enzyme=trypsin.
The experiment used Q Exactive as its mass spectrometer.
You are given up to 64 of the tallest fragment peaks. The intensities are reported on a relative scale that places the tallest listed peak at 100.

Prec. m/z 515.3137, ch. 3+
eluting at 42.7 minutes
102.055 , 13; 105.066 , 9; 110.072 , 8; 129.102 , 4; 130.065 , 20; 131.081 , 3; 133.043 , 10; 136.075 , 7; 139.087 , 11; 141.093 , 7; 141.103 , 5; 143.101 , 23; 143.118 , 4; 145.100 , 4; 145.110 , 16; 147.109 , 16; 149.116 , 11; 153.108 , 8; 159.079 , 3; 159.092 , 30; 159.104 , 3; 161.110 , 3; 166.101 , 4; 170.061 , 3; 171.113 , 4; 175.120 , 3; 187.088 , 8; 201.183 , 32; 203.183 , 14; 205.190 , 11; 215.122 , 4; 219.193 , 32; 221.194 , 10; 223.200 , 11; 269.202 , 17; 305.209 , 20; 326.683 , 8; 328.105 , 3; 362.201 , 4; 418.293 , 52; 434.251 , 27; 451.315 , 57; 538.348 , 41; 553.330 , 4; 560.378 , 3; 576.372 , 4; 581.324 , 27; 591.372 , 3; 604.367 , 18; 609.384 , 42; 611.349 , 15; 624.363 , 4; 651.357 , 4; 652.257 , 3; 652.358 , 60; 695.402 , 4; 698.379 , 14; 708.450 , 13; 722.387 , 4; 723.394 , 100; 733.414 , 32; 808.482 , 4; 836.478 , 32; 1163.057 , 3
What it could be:
  [+304.2054]-Q[+0.9840]FAALVASK[+304.2054] (0.99)
PTMs: an iTRAQ 8-plex tag on the N-terminus, deamidation on Q1 and an iTRAQ 8-plex tag on K9 | Mass error: -2.5 ppm | Share of listed intensity explained: 46% | Order not shown by the fragments: none
Assignments: 451.315 -> y1 | 538.348 -> y2 | 609.384 -> y3 | 708.450 -> y4 | 434.251 -> b1 | 581.324 -> b2 | 652.358 -> b3 | 723.394 -> b4 | 836.478 -> b5 | 591.372 -> y3-H2O | 553.330 -> a2 | 624.363 -> a3 | 695.402 -> a4 | 808.482 -> a5 | 143.118 -> VA-CO internal | 171.113 -> VA internal | 305.209 -> cleaved tag